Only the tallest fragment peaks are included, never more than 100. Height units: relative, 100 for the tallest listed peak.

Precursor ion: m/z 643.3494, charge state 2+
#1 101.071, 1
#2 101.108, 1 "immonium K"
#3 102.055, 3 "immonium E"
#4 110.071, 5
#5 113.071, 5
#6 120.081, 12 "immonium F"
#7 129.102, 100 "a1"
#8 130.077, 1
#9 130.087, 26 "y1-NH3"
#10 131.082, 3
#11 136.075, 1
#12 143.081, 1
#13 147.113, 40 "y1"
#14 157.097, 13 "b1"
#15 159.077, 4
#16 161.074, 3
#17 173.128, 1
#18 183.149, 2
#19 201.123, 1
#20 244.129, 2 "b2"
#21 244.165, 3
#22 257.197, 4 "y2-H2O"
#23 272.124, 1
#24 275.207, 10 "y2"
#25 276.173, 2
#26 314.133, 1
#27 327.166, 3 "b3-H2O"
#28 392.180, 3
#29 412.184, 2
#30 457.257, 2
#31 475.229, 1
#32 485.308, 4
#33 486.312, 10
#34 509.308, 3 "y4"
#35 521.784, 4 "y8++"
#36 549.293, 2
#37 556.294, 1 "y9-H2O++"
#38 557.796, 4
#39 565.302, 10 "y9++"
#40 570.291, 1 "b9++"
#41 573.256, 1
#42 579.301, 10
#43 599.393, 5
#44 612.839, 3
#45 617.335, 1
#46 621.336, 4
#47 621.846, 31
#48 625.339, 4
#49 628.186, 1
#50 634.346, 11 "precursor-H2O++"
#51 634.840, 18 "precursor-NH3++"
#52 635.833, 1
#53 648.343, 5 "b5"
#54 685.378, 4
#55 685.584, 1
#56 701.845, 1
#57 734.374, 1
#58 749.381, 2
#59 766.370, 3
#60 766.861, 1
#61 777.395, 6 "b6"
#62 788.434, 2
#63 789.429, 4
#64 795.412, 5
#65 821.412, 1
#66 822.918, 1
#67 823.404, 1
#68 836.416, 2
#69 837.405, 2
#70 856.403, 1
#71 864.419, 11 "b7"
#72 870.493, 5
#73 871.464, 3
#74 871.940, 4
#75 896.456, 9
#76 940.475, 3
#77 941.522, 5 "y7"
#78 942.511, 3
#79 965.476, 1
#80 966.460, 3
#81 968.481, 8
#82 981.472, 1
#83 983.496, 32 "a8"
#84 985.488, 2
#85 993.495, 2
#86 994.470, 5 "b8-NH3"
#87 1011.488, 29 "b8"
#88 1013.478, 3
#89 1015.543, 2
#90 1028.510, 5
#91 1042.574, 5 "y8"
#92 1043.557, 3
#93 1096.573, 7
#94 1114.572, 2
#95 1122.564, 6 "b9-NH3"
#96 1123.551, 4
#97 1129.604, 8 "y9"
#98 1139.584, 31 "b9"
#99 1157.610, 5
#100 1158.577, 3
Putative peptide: [+43.0058]-LSTFRESFKK, 99%
Error: +1.3 ppm
Explained intensity: 63%
Bond coverage: 8 of 9
Taxon: Homo sapiens
Measured neutral mass: 1284.684 Da

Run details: The analysed material came from Homo sapiens. Sample conditions: strain: U2OS; treatment: hydroxyurea; time: 2 h; extract: His10-SUMO-2 conjugate purification (denaturing). Enzymatic digestion was performed using trypsin. Fragmentation was done with HCD.